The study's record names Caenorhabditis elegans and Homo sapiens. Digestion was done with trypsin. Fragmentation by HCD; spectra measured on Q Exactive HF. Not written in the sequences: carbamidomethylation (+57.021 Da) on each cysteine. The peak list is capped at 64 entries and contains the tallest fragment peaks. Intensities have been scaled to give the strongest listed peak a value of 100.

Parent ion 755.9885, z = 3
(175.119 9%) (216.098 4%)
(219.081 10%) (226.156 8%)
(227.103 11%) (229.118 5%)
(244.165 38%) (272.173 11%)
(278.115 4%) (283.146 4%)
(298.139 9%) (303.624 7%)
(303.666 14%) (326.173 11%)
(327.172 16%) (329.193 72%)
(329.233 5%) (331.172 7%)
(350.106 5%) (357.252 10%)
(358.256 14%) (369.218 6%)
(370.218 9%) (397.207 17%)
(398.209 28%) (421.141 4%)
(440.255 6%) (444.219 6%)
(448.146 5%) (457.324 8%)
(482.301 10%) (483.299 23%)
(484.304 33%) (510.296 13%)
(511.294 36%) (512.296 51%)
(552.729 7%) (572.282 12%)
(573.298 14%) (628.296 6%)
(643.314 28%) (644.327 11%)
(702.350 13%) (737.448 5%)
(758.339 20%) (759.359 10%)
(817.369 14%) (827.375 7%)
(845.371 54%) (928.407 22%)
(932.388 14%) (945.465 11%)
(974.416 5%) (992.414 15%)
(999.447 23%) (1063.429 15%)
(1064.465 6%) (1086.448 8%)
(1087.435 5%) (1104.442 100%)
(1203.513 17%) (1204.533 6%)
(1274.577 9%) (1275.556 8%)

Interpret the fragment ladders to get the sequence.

Precursor m/z = 755.9885, charge = 3+, neutral mass = 2264.944 Da.

From the C-terminus, the y series, with water plus one proton (19.018) as its origin:
y1 175.119: +156.101 = R
y2 272.173: +97.054 = P
y3 329.193: +57.020 = G
y4 444.219: +115.026 = D
y5 572.282: +128.063 = Q
y6 643.314: +71.032 = A
y7 758.339: +115.025 = D
y8 845.371: +87.032 = S
y9 992.414: +147.043 = M(+15.99)
Delta mass, final y ion to intact peptide (MH+): 1273.54 = residues left unassigned

b series | from N-terminus | start H+ (1.007):
b? 331.172: +330.165 = residues left unassigned
b? 573.298: +242.126 = a gap, perhaps E + L/I, or K + N
b? 702.350: +129.052 = E
b? 817.369: +115.019 = D
b? 932.388: +115.019 = D
b? 1104.442: +172.054 = a gap, perhaps D + G
b? 1203.513: +99.071 = V

Across the two ladders, b 1203.513 to the complement of y 992.414: 71.03 = A

Result: {330.165}{242.126}EDD{172.054}VAM[Oxidation]SDAQDGPR, incomplete where a mass is shown.

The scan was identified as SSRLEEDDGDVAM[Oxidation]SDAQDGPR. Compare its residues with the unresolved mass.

SSR weighs 330.165, for the gap of 330.165.
LE weighs 242.127, for the gap of 242.126.
GD weighs 172.048, for the gap of 172.054.
The peptide's calculated mass is 2264.945 Da.

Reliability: high
Labelled peaks: y1 175.119, AM[Oxidation] internal 219.081, y2 272.173, y3 329.193, b3 331.172, AM[Oxidation]SD internal 421.141, y4 444.219, b10++ 552.729, y5 572.282, b5 573.298, y6 643.314, b6 702.350, y7 758.339, b7 817.369, y8-H2O 827.375, y8 845.371, y9-CH4SO 928.407, b8 932.388, y9-H2O 974.416, y9 992.414, y10-CH4SO 999.447, y10 1063.429, b10-H2O 1086.448, b10-NH3 1087.435, b10 1104.442, b11 1203.513